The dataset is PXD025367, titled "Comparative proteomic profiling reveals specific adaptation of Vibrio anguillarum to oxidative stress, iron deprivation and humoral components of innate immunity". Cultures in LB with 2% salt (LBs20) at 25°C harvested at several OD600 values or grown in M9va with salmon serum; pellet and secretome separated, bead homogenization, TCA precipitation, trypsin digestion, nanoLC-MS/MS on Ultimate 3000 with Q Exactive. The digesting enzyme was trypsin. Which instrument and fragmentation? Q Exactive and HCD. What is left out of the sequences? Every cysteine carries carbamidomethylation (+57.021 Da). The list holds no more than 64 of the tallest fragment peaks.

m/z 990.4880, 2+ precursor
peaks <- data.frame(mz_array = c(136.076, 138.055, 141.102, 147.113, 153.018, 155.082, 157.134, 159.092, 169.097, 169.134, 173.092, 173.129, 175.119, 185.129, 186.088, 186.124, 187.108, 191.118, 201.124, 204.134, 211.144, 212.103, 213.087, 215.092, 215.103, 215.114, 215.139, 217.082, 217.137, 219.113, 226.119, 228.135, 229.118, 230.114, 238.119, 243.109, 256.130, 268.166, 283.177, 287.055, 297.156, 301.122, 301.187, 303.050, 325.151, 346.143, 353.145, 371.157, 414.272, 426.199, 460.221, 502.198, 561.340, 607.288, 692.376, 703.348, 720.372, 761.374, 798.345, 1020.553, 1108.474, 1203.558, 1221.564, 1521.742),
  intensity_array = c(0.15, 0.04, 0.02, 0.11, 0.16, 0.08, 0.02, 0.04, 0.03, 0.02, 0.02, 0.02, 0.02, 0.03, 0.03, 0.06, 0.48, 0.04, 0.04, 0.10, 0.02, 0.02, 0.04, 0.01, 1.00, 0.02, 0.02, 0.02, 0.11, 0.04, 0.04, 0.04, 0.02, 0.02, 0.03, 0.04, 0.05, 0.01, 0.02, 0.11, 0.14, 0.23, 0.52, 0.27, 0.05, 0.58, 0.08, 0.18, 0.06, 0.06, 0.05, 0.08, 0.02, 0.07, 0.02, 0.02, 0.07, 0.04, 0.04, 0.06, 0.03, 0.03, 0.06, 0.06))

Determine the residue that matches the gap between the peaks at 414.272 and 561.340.
Spacing 147.068 -> phenylalanine (F), residue mass 147.068.

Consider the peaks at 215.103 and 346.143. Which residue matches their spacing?
A gap of 131.040 fits methionine (M), residue mass 131.040.

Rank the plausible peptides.
DVMIPGTDMPAQYFLPGK, probability 99%

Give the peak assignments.
215.103	b2
346.143	b3
301.187	y3
187.108	a2
371.157	internal PGTD
136.076	imm. Y
297.156	internal PAQ
147.113	y1
204.134	y2
155.082	internal PG
502.198	internal PGTDM
607.288	internal PAQYF
720.372	internal PAQYFL
1521.742	y14
414.272	y4
186.124	y2-H2O
1020.553	y9
460.221	internal PAQY
256.130	internal PGT
761.374	y14²⁺
169.097	internal PA
238.119	internal PGT-H2O
283.177	y3-H2O
217.082	internal TD
561.340	y5
141.102	internal PA-CO
211.144	internal IP
268.166	internal IPG

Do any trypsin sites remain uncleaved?
It has none.

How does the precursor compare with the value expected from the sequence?
The error is +4.1 ppm relative to the theoretical m/z of 990.4839.

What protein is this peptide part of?
DNA-directed RNA polymerase subunit beta' (rpoC, A0A191W0Z3), residues 1087 to 1104.